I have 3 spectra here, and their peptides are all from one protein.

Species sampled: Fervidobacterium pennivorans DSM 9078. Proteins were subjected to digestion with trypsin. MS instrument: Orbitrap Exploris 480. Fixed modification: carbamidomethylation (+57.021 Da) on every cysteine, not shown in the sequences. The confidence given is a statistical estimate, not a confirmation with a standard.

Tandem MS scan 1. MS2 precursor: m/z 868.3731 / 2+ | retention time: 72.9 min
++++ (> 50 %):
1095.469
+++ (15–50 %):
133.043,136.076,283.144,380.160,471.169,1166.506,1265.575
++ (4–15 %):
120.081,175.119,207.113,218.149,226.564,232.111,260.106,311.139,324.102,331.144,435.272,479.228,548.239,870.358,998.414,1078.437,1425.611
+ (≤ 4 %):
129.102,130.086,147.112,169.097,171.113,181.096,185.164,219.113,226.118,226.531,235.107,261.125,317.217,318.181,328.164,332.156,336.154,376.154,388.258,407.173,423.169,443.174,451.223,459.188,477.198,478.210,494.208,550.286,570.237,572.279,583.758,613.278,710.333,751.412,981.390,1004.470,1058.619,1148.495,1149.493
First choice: FYCVAPQCCDFLR, high
Assignments: F immonium (120.08), C(cam) immonium (133.04), Y immonium (136.08), int. AP (169.10), int. VA (171.11), y1 (175.12), int. PQ (226.12), int. CV-28 (232.11), int. CV (260.11), a2 (283.14), b2 (311.14), int. YC (324.10), int. CVA (331.14), int. YCV (423.17), y3 (435.27), a3 (443.17), b3 (471.17), int. YCVA (494.21), y8^2+ (548.24), b4 (570.24), y9^2+ (583.76), y5 (710.33), y6 (870.36), y7-17 (981.39), y7 (998.41), y8-17 (1078.44), y8 (1095.47), y9-18 (1148.50), y9-18 isotope (1149.49), y9 (1166.51), y10 (1265.58), y11 (1425.61)

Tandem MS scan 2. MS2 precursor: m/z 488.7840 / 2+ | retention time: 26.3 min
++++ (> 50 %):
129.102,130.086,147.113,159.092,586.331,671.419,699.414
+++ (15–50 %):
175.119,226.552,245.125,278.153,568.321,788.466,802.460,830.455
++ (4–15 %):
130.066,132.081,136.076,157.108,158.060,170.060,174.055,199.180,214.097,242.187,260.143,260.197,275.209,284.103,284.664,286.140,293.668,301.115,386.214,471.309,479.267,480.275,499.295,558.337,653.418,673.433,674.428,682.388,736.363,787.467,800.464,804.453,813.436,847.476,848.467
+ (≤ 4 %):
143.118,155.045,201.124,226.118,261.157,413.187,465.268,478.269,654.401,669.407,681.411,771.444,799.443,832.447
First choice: RQTLSLMK, high
Assignments: y1-18 (129.10), y1-17 (130.09), y1 (147.11), int. LS (201.12), y2-18 (260.14), y2 (278.15), b5-18^2+ (284.66), b5^2+ (293.67), b3 (386.21), y4 (478.27), parent-17^2+ (480.28), b4 (499.30), a5 (558.34), b5-18 (568.32), b5 (586.33), a6 (671.42), b6-17 (682.39), b6 (699.41), a7 (802.46), b7 (830.46)

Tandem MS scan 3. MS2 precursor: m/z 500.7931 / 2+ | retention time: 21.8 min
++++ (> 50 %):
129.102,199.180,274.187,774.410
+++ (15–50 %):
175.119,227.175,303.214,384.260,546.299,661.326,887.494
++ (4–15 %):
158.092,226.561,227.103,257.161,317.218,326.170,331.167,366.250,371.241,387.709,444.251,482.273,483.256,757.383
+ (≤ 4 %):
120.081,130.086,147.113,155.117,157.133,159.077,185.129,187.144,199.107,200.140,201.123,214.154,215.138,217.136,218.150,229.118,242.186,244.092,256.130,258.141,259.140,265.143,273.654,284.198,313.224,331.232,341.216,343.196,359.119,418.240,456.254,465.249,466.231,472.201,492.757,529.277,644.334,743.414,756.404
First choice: IILDQDKR, high
Assignments: y1-17 (158.09), y1 (175.12), a2 (199.18), int. LD-28 (201.12), b2 (227.18), int. LD (229.12), int. DQ (244.09), y4-17^2+ (265.14), y4^2+ (273.65), y2 (303.21), y5^2+ (331.17), int. DQD (359.12), y6^2+ (387.71), y3 (418.24), y7^2+ (444.25), int. LDQD (472.20), y4-17 (529.28), y4 (546.30), y5 (661.33), y6-18 (756.40), y6-17 (757.38), y6 (774.41), y7 (887.49)

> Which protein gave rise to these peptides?
Glycosyltransferase (Ferpe_0109, H9U9S8).

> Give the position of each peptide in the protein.
FYCVAPQCCDFLR (164-176), IILDQDKR (198-205), RQTLSLMK (236-243).

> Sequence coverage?
29 of 401 residues (7%).